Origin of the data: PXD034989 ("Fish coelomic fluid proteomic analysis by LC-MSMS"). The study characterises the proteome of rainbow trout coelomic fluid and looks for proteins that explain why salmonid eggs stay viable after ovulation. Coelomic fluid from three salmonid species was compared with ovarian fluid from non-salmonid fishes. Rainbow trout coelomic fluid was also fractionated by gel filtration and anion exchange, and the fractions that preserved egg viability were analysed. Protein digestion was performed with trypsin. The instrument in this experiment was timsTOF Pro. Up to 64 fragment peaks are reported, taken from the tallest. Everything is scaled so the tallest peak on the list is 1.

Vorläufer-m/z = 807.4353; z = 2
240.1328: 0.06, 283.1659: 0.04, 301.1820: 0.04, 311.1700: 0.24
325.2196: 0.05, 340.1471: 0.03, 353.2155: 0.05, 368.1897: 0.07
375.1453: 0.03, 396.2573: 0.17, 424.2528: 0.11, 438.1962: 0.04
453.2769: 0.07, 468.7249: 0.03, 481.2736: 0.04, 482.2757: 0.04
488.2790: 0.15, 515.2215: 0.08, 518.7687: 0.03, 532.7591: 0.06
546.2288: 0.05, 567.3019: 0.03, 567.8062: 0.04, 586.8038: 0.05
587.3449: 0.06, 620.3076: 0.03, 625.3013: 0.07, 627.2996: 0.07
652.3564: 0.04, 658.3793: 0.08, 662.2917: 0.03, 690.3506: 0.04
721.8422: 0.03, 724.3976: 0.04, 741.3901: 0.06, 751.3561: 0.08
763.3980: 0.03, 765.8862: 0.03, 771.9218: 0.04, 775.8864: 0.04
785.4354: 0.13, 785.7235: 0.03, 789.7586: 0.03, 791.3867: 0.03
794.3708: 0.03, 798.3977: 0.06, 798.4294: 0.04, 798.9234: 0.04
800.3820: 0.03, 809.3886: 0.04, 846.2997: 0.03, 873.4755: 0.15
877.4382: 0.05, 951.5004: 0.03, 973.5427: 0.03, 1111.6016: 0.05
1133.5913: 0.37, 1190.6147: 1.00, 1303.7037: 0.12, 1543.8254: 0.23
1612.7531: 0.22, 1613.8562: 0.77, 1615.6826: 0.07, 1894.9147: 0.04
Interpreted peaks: 1190.6147 = y11, 1613.8562 = precursor, 1133.5913 = y10, 311.1700 = b4, 396.2573 = a5, 873.4755 = y8, 488.2790 = y4, 1303.7037 = y12, 424.2528 = b5, 658.3793 = y6, 453.2769 = a6, 741.3901 = b8, 240.1328 = b3, 587.3449 = y5, 353.2155 = int. PAAI, 586.8038 = y11-H2O^2, 798.9234 = precursor-NH3^2, 652.3564 = y12^2, 481.2736 = b6, 798.4294 = precursor-H2O^2, 771.9218 = y15^2, 567.8062 = y10^2+i, 763.3980 = y15-NH3^2, 518.7687 = y9^2, 567.3019 = y10^2
Potential peptides:
* APAAIGPYSQAVVVDR (prob. 99%)
Modifications: none; Elemental formula: C72H116N20O22; Monoisotopic mass: 1612.8573 Da; Error: -0.8 ppm; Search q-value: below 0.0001; Order not shown by the fragments: P2-A3, S9-Q10, V13-R16